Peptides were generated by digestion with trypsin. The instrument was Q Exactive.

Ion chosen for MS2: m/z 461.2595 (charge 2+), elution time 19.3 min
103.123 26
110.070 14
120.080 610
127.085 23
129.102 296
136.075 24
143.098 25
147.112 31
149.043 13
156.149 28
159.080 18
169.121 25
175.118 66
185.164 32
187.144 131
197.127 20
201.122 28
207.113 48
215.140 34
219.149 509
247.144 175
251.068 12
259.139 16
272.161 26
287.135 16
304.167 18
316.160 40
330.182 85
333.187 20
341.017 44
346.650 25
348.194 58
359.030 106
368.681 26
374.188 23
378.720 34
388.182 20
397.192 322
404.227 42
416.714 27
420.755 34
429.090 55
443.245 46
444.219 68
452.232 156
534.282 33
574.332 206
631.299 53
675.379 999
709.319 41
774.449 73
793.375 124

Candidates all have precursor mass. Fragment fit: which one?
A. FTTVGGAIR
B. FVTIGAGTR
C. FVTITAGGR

B, FVTIGAGTR. b and y ions matched to peaks: 2 for A, 8 for B and 6 for C.

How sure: very strong
Peak identities: 120.08: immonium F, 175.12: y1+, 187.14: int(TI-CO), 197.13: int(TI-H2O), 201.12: int(VT), 215.14: int(TI), 219.15: a2+, 247.14: b2+, 259.14: y2-NH3+, 272.16: int(TIG), 287.14: int(GAGT), 316.16: y3-NH3+, 330.18: b3-H2O+, 333.19: y3+, 348.19: b3+, 378.72: y8-H2O++, 404.23: y4+, 444.22: y5-NH3+, 574.33: y6+, 675.38: y7+, 774.45: y8+